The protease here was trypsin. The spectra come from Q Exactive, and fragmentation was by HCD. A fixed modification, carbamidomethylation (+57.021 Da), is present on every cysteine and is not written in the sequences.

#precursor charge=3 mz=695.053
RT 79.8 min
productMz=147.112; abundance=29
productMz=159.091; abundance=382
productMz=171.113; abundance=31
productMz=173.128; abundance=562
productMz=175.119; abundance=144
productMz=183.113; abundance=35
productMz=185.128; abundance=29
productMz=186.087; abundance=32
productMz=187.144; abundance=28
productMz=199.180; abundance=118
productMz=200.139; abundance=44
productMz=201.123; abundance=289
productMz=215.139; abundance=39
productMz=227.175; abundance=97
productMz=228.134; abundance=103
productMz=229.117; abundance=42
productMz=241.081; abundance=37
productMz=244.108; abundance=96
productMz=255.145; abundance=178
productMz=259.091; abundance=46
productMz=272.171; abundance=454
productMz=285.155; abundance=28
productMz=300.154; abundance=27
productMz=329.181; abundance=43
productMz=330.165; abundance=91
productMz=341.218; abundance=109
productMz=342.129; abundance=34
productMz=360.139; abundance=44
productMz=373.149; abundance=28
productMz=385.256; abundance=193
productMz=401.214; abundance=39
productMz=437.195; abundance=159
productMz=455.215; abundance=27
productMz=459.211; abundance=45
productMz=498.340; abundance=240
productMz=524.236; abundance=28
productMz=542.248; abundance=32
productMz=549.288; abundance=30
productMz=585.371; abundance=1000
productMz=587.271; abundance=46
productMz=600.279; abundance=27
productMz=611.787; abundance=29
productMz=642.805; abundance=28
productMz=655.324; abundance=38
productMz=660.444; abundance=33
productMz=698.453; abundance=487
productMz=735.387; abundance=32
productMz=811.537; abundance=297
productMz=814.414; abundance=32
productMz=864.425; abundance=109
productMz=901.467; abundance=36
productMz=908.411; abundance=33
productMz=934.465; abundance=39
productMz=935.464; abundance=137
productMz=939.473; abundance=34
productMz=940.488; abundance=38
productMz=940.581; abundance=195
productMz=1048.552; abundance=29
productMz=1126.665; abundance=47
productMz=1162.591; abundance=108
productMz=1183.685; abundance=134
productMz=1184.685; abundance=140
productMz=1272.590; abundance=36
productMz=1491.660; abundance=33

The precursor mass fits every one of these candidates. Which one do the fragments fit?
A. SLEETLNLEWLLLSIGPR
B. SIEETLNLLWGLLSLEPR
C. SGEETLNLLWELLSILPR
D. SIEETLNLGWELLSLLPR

(D)
The b and y ion matches total 6 for A, 7 for B, 10 for C and 13 for D.

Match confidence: confident
Labelled peaks: 175.119 (y1); 272.171 (y2); 385.256 (y3); 498.340 (y4); 585.371 (y5); 698.453 (y6); 811.537 (y7); 940.581 (y8); 1126.665 (y9); 1183.685 (y10); 201.123 (b2); 330.165 (b3); 459.211 (b4); 255.145 (y2-NH3); 341.218 (y6-NH3++); 183.113 (b2-H2O); 542.248 (b5-H2O); 655.324 (b6-H2O); 939.473 (b9-H2O); 173.128 (a2); 171.113 (int. LG); 187.144 (int. TL-CO); 199.180 (int. LL-CO); 200.139 (int. LN-CO); 215.139 (int. TL); 227.175 (int. LL); 228.134 (int. LN); 241.081 (int. EE-H2O); 244.108 (int. GW); 259.091 (int. EE); 285.155 (int. NLG); 329.181 (int. TLN); 342.129 (int. EET-H2O); 360.139 (int. EET); 373.149 (int. GWE); 159.091 (Imm-W); 1184.685 (y10 M+1)